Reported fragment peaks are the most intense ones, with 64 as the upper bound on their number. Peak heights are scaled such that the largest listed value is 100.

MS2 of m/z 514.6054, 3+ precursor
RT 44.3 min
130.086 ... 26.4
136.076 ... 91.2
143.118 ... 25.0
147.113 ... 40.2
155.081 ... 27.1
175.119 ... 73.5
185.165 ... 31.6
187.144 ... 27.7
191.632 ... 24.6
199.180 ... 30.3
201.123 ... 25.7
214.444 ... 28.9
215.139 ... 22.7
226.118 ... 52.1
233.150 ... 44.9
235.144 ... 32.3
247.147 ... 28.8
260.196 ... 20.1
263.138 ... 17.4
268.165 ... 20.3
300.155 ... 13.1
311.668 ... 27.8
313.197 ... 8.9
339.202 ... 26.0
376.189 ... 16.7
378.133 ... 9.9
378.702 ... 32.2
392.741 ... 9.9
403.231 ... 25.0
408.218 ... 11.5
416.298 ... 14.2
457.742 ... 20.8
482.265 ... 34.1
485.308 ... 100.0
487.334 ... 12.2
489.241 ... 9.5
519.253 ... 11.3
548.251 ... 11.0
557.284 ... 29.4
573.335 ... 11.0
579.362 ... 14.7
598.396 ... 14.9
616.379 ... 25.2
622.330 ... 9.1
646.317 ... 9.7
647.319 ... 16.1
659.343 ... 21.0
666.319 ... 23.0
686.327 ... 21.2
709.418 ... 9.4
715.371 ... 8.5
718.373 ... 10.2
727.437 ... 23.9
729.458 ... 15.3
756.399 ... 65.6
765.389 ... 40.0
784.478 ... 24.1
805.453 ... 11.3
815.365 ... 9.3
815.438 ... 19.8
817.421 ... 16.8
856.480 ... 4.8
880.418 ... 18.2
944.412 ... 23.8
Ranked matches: {"VRGPM[+15.9949]EEELPQLK": "99%"}
Modifications: oxidation on M5
Elemental formula: C66H112N18O22S
Theoretical neutral mass: 1540.7919 Da
Explained intensity: 24%
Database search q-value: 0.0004
Measured neutral mass: 1540.794 Da
Stretches of unproven order: V1-G3, P4-M5, P10-Q11
Explained peaks:
- y1-NH3, 130.086
- y1, 147.113
- y2, 260.196
- b3, 313.197
- int(LPQ), 339.202
- y4, 485.308
- b5, 557.284
- y5, 598.396
- b6-CH4SO, 622.330
- b6, 686.327
- y6-H2O, 709.418
- y6, 727.437
- b7, 815.365
- y7, 856.480
- b8-CH4SO, 880.418
- b8, 944.412

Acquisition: Proteins were cut into peptides with trypsin. MS/MS acquired on Q Exactive.